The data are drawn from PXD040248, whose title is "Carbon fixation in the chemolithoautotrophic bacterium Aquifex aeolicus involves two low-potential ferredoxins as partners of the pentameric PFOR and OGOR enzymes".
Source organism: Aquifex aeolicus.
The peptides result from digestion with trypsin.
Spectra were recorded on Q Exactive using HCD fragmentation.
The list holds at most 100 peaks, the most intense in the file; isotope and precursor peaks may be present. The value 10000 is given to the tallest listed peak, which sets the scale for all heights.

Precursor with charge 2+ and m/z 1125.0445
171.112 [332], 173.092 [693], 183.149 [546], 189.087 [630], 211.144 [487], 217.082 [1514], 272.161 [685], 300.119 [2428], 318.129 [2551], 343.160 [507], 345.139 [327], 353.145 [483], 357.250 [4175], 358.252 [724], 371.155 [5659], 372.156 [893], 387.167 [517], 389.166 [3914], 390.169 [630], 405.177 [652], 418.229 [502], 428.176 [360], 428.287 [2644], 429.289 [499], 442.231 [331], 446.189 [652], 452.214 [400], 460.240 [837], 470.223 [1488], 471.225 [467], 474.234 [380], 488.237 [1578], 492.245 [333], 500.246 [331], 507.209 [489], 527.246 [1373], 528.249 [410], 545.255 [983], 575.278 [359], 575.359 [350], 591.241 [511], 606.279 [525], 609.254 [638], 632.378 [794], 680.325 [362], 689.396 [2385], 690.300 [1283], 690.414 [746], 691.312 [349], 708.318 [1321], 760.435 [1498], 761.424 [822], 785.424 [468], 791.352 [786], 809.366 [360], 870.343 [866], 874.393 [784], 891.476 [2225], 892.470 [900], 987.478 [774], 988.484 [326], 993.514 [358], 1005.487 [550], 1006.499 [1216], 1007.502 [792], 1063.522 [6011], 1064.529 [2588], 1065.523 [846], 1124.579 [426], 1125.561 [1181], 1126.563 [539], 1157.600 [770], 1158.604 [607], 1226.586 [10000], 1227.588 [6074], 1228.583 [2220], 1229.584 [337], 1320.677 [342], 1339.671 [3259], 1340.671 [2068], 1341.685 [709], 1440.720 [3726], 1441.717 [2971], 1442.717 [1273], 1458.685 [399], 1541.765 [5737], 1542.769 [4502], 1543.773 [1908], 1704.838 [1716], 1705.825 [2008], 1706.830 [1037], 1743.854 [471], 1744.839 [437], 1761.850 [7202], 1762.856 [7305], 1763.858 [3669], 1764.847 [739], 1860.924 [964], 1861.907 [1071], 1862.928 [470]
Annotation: 357.250 is y3 +PIK | 428.287 is y4 +A | 575.359 is y5 +F | 632.378 is y6 +G | 689.396 is y7 +G | 760.435 is y8 +A | 891.476 is y9 +M | 1006.499 is y10 +D | 1063.522 is y11 +G | 1226.586 is y12 +Y | 1339.671 is y13 +I | 1440.720 is y14 +T | 1541.765 is y15 +T | 1704.838 is y16 +Y | 1761.850 is y17 +G | 1860.924 is y18 +V | 217.082 is b2 +SE | 318.129 is b3 +T | 389.166 is b4 +A | 488.237 is b5 +V | 545.255 is b6 +G | 708.318 is b7 +Y | 809.366 is b8 +T | 1743.854 is y17-H2O | 300.119 is b3-H2O | 371.155 is b4-H2O | 470.223 is b5-H2O | 527.246 is b6-H2O | 791.352 is b8-H2O | 1005.487 is b10-H2O | 189.087 is a2 | 460.240 is a5 | 680.325 is a7 | 171.112 is int(AV) | 173.092 is int(TA) | 183.149 is int(PI-CO) | 211.144 is int(PI) | 272.161 is int(TAV) | 358.252 is y3 isotope | 372.156 is b4-H2O isotope | 390.169 is b4 isotope | 429.289 is y4 isotope | 471.225 is b5-H2O isotope | 528.249 is b6-H2O isotope | 1007.502 is y10 isotope | 1064.529 is y11 isotope | 1065.523 is y11 2nd isotope | 1227.588 is y12 isotope | 1228.583 is y12 2nd isotope | 1229.584 is y12 3rd isotope | 1340.671 is y13 isotope | 1341.685 is y13 2nd isotope | 1441.717 is y14 isotope | 1442.717 is y14 2nd isotope | 1542.769 is y15 isotope | 1543.773 is y15 2nd isotope | 1762.856 is y17 isotope | 1763.858 is y17 2nd isotope | 1764.847 is y17 3rd isotope
Best candidate: SETAVGYTTIYGDMAGGFAPIK [0.99]
Calculated mass: 2248.0722 Da | Intensity explained: 83% | Measured neutral mass: 2248.074 Da | Residues the ladder does not order: S1-E2, P20-K22